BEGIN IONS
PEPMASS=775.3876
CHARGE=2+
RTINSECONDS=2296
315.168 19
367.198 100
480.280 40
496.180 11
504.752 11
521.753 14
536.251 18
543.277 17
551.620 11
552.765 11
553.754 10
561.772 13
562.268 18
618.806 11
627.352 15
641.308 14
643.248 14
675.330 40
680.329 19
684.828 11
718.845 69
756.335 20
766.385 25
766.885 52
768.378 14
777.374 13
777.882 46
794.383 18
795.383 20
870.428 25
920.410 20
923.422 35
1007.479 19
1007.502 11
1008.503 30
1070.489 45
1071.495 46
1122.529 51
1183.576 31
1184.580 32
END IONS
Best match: LSNVEHNEFIYGK (firm)
Mods: none; Molecular formula: C70H104N18O22; Theoretical neutral mass: 1548.7573 Da; Error: +2.2 ppm; Share of listed intensity explained: 62%; Cleavages seen: 9 of 12; Measured neutral mass: 1548.761 Da
Ion assignments: 367.198 = y_3, 480.280 = y_4, 627.352 = y_5, 870.428 = y_7, 1007.502 = y_8, 675.330 = y_11^2, 718.845 = y_12^2, 315.168 = b_3, 543.277 = b_5, 680.329 = b_6, 794.383 = b_7, 923.422 = b_8, 1070.489 = b_9, 1183.576 = b_10, 766.385 = p-18^2, 766.885 = p-17^2, 1071.495 = b_9 13C, 1184.580 = b_10 13C

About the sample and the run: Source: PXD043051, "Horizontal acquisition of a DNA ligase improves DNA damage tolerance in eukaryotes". The sample derives from Adineta vaga. Recorded for this sample: material: whole animal soluble protein extract. The proteins had been digested by trypsin. Instrument for these spectra: timsTOF Pro.